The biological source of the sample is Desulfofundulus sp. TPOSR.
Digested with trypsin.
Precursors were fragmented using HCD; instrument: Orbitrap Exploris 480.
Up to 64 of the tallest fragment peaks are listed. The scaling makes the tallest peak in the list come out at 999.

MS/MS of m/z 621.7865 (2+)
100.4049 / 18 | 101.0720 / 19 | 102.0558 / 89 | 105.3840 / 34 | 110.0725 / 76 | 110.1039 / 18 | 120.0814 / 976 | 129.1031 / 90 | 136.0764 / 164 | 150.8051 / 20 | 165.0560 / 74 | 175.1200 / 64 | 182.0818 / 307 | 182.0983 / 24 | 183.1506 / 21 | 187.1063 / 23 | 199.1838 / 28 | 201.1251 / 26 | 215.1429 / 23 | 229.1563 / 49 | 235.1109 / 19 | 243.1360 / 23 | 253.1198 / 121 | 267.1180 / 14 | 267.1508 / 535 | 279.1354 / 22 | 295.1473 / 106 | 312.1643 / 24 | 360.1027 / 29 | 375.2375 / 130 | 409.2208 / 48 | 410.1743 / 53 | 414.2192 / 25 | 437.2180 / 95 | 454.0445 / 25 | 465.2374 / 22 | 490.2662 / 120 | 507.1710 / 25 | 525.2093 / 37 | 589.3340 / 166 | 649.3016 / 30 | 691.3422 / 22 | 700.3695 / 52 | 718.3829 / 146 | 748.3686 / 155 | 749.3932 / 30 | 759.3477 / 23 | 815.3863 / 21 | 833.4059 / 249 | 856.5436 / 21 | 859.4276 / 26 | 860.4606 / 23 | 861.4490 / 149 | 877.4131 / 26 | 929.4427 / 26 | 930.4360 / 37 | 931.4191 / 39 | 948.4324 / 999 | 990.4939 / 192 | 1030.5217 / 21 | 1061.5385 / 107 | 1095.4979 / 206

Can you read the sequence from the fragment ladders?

The 2+ precursor ion, m/z 621.7865, has neutral mass 1241.558 Da.

y-ion series, C-terminus onward, starting at 19.018 (water plus a proton):
y1 175.1200: +156.1022 = R
y3 375.2375: +200.1175 = a mass that would fit L/I + S, or T + V
y4 490.2662: +115.0287 = D
y5 589.3340: +99.0678 = V
y6 718.3829: +129.0489 = E
y7 833.4059: +115.0230 = D
y8 948.4324: +115.0265 = D
y9 1095.4979: +147.0655 = F
What is left from the last y ion to MH+: 147.07 = F

b series | from N-terminus | start H+ (1.007):
b2 295.1473: +294.1400 = perhaps F + F
b3 410.1743: +115.0270 = D

What the steps support is FFDDEVD(200.1175 Da)R; they leave the rest open.

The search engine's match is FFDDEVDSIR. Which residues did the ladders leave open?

SI weighs 200.116, for the gap of 200.1175.
Calculated mass 1241.556 Da; observed 1241.558 Da.

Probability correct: 99%
Assigned peaks:
102.0558 → immonium E
120.0814 → immonium F
175.1200 → y1
201.1251 → SI internal
267.1508 → a2
295.1473 → b2
375.2375 → y3
410.1743 → b3
490.2662 → y4
589.3340 → y5
700.3695 → y6-H2O
718.3829 → y6
833.4059 → y7
948.4324 → y8
1095.4979 → y9